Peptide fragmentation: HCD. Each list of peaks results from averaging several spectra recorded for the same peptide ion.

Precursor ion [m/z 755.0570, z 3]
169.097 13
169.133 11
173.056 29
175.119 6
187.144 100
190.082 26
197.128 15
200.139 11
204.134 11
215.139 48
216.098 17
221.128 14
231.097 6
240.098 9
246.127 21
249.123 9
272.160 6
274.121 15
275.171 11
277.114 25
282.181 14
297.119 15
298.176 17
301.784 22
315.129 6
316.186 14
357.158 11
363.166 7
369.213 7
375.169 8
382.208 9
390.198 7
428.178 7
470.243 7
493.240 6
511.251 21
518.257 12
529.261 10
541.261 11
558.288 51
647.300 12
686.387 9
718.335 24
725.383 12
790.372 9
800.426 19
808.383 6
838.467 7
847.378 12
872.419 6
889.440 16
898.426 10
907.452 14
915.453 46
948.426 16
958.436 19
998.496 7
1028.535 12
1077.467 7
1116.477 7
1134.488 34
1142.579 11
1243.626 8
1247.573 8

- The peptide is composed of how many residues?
  22 residues.

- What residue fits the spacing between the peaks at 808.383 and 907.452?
  The gap is 99.069, which matches valine (V), residue mass 99.068.

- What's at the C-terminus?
  That is asparagine (N).

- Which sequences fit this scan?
  TLTFNSSGVLTNIDNKPALSGN - near certain

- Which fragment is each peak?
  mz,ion
169.097,int(PA)
173.056,y2-NH3
187.144,a2
190.082,y2
197.128,b2-H2O
215.139,b2
216.098,int(TN)
221.128,int(TF-CO)
249.123,int(TF)
272.160,int(ALS)
277.114,y3
282.181,int(PAL)
298.176,b3-H2O
316.186,b3
363.166,int(TFN)
369.213,int(PALS)
390.198,y4
541.261,y6-NH3
558.288,y6
647.300,b6-NH3
686.387,y7
790.372,b8-H2O
800.426,y8
808.383,b8
889.440,b9-H2O
898.426,y9-NH3
907.452,b9
915.453,y9
1028.535,y10
1142.579,y11
1243.626,y12